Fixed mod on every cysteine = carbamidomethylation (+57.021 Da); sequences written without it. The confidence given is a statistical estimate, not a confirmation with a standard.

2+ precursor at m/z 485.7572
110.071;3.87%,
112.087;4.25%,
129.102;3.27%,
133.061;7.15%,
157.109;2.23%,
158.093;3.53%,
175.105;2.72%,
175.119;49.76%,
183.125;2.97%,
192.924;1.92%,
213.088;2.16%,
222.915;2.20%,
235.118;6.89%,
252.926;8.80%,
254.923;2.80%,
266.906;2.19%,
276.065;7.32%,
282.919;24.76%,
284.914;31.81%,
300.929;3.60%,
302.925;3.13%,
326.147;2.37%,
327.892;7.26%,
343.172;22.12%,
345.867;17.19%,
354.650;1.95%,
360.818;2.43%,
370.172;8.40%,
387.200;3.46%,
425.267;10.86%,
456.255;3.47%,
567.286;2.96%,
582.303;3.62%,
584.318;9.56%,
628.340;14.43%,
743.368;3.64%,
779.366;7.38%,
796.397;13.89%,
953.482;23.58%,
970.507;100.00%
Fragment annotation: 970.507 -> p; 175.119 -> y1; 343.172 -> b3; 628.340 -> y5; 796.397 -> b7; 584.318 -> b5; 370.172 -> y3-NH3; 779.366 -> b7-NH3; 112.087 -> imm R-NH3; 743.368 -> y6; 158.093 -> y1-NH3; 456.255 -> b4; 387.200 -> y3; 567.286 -> b5-NH3; 326.147 -> b3-NH3; 157.109 -> y1-H2O
Interpretation: RADIQPDR (prob. 0.99)
Elemental formula: C39H67N15O14 | Neutral mass: 969.500 Da

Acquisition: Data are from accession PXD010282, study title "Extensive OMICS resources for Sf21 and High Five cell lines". The study covers Spodoptera frugiperda and Trichoplusia ni. Sample details: strain: Sf21; material: cells; extract: tryptic peptides, high pH reversed-phase prefractionated; method: MaxQuant Andromeda peak list, HCD FTMS. Digestion of the proteins employed trypsin. Note that fragments of known charge are reported as if singly charged.